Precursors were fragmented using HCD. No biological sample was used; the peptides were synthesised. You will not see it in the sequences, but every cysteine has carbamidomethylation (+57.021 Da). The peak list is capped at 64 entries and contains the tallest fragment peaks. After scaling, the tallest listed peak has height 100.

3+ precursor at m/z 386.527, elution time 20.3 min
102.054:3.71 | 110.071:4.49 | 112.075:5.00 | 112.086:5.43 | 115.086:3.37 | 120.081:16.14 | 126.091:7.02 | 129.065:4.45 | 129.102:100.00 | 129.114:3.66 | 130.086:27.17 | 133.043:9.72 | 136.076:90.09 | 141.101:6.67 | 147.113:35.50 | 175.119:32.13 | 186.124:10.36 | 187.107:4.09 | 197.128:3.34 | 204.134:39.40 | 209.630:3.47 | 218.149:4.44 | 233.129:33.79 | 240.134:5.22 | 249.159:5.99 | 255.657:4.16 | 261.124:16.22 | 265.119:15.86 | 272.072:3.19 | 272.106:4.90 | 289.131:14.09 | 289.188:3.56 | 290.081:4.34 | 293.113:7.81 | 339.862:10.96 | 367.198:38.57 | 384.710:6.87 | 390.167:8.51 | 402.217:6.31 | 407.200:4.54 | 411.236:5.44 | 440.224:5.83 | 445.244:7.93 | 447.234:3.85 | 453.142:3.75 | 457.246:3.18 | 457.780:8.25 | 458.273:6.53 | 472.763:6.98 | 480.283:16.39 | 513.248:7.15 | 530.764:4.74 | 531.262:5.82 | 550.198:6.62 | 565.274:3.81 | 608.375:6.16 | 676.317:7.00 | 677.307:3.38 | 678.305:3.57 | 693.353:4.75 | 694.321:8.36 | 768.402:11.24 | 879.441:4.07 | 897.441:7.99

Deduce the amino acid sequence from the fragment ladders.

For the precursor at m/z 386.527 in charge state 3+, the neutral mass is 1156.559 Da.

y series read C-terminus first; origin at water plus a proton (19.018):
y1 147.113: +128.095 = K
y2 204.134: +57.021 = G
y3 367.198: +163.064 = Y
y4 480.283: +113.085 = L/I
y5 608.375: +128.092 = K
y6 768.402: +160.027 = C(+57.02)
y7 897.441: +129.039 = E
From the final y ion to the whole peptide (MH+): 260.13 = a gap consistent with L/I + M(+15.99), or P + Y

b ions: N-terminus first, starting mass one proton (1.007):
b2 261.124: +260.117 = a gap consistent with L/I + M(+15.99), or P + Y
b3 390.167: +129.043 = E
b4 550.198: +160.031 = C(+57.02)

So far the sequence reads (260.117 Da)ECKLYGK, with masses in place of the unread parts. Any L could be I.

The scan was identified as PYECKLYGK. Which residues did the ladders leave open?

260.117 = PY (calculated 260.116)
Total: 1156.559 Da calculated, 1156.559 Da from the precursor.

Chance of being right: 99%
Peak identities: y1-H2O+ 129.10; imm. Y 136.08; y2+ 204.13; y3+ 367.20; y1+ 147.11; a2+ 233.13; y1-NH3+ 130.09; y4+ 480.28; b2+ 261.12; internal-YE-CO 265.12; internal-CK 289.13; y6+ 768.40; y2-H2O+ 186.12; imm. C(cam) 133.04; b3+ 390.17; y7+ 897.44; internal-YE 293.11; y6++ 384.71; b4+ 550.20; internal-CKL 402.22; y5+ 608.38; y7-H2O++ 440.22; internal-ECKL 531.26; y8++ 530.76; internal-EC 290.08; y2-NH3+ 187.11; y7-H2O+ 879.44; internal-YEC 453.14; imm. E 102.05; internal-EC-H2O 272.07